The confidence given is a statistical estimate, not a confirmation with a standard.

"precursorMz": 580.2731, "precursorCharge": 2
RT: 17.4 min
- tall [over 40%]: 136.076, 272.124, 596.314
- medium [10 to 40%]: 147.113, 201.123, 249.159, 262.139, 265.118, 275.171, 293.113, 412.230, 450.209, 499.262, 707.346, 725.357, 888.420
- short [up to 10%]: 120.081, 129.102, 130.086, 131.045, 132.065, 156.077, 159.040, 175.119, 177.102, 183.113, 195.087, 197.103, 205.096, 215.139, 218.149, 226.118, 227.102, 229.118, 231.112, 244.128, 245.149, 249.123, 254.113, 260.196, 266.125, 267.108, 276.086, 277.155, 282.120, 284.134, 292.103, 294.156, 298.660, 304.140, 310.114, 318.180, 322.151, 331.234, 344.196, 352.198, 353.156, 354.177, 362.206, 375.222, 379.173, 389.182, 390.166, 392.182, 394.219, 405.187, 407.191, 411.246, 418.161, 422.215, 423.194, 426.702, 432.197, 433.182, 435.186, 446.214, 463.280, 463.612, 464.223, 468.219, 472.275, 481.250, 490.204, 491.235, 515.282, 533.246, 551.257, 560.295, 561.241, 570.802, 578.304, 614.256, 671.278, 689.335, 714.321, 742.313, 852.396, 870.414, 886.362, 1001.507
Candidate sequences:
1. [+43.0058]-DLYEPSHGAK	0.99
Monoisotopic mass: 1158.5306 Da
Precursor error: +0.9 ppm
Share of listed intensity explained: 75%
Bonds covered: 9 of 9
Source protein: Bifunctional 3'-phosphoadenosine 5'-phosphosulfate synthase 1 (PAPSS1, O43252)
Protein positions: 535-544
Protein's organism: Homo sapiens
Precursor neutral mass: 1158.532 Da
Residues the ladder does not order: none
Interpreted peaks:
mz,ion
596.314,y6
136.076,imm. Y
272.124,b2
888.420,y8
707.346,y7-H2O
725.357,y7
412.230,y4
201.123,y2-NH3
293.113,internal YE
249.159,internal LY-CO
450.209,internal PSHGA
265.118,internal YE-CO
499.262,y5
275.171,y3
147.113,y1
129.102,y1-H2O
298.660,y6++
304.140,internal PSH-H2O
578.304,y6-H2O
244.128,a2
277.155,internal LY
159.040,b1
435.186,b3
379.173,internal PSHG
131.045,a1
322.151,internal PSH
130.086,y1-NH3
390.166,internal YEP
394.219,y4-H2O
354.177,y7-H2O++
266.125,internal HGA
218.149,y2
195.087,internal HG
353.156,internal SHGA
481.250,y5-H2O
227.102,internal EP
1001.507,y9
254.113,b2-H2O
282.120,internal SHG
407.191,a3
870.414,y8-H2O

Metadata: Origin (species): Homo sapiens. Experimental condition: clinical group: histologically normal; time: adult; material: monocytes; extract: basic reversed-phase peptide fractionation; method: basic reversed-phase fractionation, LTQ Orbitrap Elite; fraction: 10. Protease used: trypsin. Fragmentation method: HCD.